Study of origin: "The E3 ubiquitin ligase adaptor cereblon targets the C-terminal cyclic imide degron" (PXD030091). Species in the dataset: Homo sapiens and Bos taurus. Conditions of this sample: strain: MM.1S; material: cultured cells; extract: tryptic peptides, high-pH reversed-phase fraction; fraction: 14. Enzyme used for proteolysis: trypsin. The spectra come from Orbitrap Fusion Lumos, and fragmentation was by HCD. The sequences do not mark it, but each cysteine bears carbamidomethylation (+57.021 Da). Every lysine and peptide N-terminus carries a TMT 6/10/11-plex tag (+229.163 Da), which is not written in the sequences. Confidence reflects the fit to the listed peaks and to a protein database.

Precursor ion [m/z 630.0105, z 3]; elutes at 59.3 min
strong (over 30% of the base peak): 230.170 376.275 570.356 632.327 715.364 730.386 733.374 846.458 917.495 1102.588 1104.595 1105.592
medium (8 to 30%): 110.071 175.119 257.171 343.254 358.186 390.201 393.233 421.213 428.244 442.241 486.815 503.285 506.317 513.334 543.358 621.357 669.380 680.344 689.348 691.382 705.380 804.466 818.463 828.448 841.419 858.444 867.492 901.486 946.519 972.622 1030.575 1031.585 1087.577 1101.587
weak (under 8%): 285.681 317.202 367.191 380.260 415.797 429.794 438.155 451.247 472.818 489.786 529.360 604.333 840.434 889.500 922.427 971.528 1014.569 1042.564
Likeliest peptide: CLETLAIQCGHK - 0.99
Elemental formula: C75[13C]8H140N20[15N]2O23S2; Explained intensity: 64%; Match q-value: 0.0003; Neutral mass: 1887.010 Da; Stretches of unproven order: none
Peaks accounted for: imm H = 110.071; cleaved tag = 230.170; y2++ = 257.171; y3++ = 285.681; y1 = 376.275; b1 = 390.201; y5-NH3++ = 421.213; b2 = 503.285; y2 = 513.334; y3 = 570.356; a3 = 604.333; b3 = 632.327; a4 = 705.380; b4-H2O = 715.364; y4 = 730.386; b4 = 733.374; a5 = 818.463; b5-H2O = 828.448; y5-NH3 = 841.419; b5 = 846.458; y5 = 858.444; a6 = 889.500; b6 = 917.495; y6 = 971.528; b7 = 1030.575; b7 iso1 = 1031.585; y7 = 1042.564